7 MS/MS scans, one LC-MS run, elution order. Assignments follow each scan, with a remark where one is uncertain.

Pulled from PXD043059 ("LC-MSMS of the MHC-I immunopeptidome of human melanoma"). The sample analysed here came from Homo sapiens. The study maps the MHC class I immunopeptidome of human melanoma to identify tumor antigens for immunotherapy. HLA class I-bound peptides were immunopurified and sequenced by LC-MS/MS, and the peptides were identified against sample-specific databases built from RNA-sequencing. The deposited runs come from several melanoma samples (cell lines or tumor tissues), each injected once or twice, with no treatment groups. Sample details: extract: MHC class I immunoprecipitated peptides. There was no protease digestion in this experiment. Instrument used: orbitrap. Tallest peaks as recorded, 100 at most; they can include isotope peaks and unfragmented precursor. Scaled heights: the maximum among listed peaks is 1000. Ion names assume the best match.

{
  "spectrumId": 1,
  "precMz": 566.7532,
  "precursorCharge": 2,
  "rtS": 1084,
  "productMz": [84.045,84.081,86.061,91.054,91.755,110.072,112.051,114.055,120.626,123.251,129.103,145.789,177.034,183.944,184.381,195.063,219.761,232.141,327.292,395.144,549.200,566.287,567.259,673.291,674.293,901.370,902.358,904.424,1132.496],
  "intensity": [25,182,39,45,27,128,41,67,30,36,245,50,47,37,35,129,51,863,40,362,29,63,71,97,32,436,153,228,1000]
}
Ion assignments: -
Candidate peptides: not identified

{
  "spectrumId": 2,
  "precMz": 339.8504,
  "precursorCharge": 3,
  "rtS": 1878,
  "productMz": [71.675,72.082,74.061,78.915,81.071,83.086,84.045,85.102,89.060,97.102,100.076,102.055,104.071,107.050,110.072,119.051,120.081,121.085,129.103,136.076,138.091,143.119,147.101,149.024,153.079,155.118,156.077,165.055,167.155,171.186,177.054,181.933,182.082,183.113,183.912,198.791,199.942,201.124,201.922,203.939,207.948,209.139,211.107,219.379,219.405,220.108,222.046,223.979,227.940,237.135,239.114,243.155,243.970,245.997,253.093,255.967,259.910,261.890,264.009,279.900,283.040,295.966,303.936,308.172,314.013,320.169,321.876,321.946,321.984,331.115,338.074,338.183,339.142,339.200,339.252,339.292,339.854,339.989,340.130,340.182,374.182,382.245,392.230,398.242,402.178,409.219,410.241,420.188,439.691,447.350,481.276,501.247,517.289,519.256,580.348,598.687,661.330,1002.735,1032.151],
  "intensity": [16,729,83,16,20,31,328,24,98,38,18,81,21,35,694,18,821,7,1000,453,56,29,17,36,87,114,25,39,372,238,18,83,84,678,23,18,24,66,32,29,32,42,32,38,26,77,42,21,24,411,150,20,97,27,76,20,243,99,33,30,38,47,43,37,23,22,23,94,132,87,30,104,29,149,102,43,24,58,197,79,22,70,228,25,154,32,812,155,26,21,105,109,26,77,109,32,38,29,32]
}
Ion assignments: -
Candidate peptides: unknown

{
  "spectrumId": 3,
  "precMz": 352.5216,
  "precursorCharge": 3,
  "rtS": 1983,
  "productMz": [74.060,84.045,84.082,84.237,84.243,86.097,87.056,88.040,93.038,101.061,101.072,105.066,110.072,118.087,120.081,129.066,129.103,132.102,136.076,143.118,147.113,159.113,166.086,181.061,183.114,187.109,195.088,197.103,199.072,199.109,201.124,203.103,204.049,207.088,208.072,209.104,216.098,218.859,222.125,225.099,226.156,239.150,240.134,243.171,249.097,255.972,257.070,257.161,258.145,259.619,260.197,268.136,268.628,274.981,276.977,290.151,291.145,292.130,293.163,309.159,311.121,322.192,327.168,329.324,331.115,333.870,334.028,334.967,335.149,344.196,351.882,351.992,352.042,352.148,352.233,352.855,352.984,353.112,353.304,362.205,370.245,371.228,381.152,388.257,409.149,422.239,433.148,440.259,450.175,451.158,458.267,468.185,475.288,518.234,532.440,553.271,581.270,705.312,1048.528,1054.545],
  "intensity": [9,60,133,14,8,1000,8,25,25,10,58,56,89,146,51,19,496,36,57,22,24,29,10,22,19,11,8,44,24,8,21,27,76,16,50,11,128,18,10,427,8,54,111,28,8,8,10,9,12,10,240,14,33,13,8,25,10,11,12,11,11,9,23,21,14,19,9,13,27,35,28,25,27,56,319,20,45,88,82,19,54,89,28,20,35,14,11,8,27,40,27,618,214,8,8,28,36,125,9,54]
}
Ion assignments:
86.097	imm L/I
468.185	b4
225.099	b2
260.197	y2
475.288	y4
84.082	imm K-NH3
216.098	internal SQ
110.072	imm H
371.228	y3-NH3
84.045	imm Q-NH3
101.072	imm Q
370.245	y3-H2O
197.103	a2
451.158	b4-NH3
581.270	b5
132.102	y1
344.196	internal SQK
381.152	internal HQD
553.271	a5
243.171	y2-NH3
335.149	b3-H2O
450.175	b4-H2O
458.267	y4-NH3
88.040	imm D
201.124	internal LS
388.257	y3
183.114	internal LS-H2O
207.088	b2-H2O
257.161	internal QK
Candidate peptides:
* SHQDLSQKI - very strong

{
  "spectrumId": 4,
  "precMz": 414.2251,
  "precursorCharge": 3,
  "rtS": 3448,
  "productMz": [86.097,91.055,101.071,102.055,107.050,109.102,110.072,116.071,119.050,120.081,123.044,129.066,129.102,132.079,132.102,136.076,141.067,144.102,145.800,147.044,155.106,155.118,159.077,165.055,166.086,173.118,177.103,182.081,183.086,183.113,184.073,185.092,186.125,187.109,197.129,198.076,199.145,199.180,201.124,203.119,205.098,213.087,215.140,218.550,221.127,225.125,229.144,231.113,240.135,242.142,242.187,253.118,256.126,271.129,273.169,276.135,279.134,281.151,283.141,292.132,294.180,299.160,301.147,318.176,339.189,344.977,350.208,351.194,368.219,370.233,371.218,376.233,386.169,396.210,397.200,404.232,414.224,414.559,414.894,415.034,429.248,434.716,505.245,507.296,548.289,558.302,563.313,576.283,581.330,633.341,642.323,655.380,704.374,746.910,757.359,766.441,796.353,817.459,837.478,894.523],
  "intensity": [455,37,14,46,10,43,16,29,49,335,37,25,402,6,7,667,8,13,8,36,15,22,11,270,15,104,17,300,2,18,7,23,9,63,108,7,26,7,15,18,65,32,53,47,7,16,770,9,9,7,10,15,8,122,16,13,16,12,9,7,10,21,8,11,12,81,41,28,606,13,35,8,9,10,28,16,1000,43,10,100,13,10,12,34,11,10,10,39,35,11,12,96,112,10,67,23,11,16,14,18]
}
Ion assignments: -
Candidate peptides: no reliable match

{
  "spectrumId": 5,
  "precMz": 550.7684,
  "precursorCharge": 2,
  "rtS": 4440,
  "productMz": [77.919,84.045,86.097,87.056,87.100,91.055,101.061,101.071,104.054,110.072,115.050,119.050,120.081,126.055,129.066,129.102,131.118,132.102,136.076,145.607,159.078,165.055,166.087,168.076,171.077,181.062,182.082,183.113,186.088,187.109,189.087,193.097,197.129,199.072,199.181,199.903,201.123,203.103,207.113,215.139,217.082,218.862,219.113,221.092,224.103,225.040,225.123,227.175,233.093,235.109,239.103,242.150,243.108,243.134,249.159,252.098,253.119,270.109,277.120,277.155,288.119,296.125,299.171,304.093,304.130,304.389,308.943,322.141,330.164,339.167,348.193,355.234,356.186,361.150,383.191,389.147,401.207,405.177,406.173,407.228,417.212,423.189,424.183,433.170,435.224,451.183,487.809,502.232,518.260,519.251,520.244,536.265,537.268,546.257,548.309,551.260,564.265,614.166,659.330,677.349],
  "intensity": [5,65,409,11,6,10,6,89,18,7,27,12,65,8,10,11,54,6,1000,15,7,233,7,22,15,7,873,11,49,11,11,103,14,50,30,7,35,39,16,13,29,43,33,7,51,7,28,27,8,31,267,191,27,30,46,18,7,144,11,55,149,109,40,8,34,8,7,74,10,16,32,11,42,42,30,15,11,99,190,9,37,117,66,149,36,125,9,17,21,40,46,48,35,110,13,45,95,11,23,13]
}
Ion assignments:
136.076	imm Y
182.082	y1
86.097	imm L/I
239.103	y2
242.150	internal LQ
406.173	y4-H2O
433.170	b4-H2O
288.119	b3
270.109	b3-H2O
451.183	b4
423.189	a4
546.257	b5-H2O
296.125	y3
564.265	b5
101.071	imm Q
322.141	internal SAY
424.183	y4
84.045	imm E-H2O
277.155	internal YI
199.072	b2-H2O
186.088	internal QG
249.159	internal YI-CO
520.244	y5-NH3
299.171	internal LQG
435.224	internal SAYI
304.130	internal SAY-H2O
348.193	internal AYI
235.109	internal AY
199.181	internal IL-CO
217.082	b2
115.050	internal GG
243.108	internal QGG
227.175	internal IL
207.113	internal AY-CO
677.349	b6
189.087	a2
87.056	internal GG-CO
355.234	internal ILQ
159.078	internal SA
221.092	y2-H2O
87.100	imm L/I M+1
Candidate peptides:
* ESAYILQGGY - very strong

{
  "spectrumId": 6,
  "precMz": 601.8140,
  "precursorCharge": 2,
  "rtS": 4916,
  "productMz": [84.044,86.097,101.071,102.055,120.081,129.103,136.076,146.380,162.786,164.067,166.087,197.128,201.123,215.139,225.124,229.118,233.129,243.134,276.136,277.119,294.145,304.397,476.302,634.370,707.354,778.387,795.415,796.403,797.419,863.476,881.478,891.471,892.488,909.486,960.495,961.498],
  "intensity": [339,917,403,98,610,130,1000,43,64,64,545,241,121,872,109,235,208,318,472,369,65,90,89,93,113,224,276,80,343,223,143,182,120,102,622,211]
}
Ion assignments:
136.076	imm Y
86.097	imm L/I
215.139	a2
960.495	y7
120.081	imm F
166.087	y1
276.136	y2-H2O
101.071	imm Q
277.119	y2-NH3
84.044	imm E-H2O
243.134	b2
778.387	b6-H2O
961.498	y7 M+1
891.471	b7-H2O
707.354	b5-H2O
225.124	b2-H2O
909.486	b7
102.055	a1
634.370	y5
796.403	b6
294.145	y2
Candidate peptides:
* ELYYRAIQF - very strong

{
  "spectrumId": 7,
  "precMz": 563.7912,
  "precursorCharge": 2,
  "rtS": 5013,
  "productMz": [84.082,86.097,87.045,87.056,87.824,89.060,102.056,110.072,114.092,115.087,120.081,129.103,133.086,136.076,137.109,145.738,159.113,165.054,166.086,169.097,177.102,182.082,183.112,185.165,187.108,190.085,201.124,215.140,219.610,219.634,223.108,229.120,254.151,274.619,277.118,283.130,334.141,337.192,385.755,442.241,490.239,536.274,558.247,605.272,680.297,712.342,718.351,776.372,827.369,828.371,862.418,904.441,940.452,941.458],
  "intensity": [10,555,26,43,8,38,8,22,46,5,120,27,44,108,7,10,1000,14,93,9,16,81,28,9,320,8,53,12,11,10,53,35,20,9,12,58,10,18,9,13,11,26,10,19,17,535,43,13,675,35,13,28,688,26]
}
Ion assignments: -
Candidate peptides: unassigned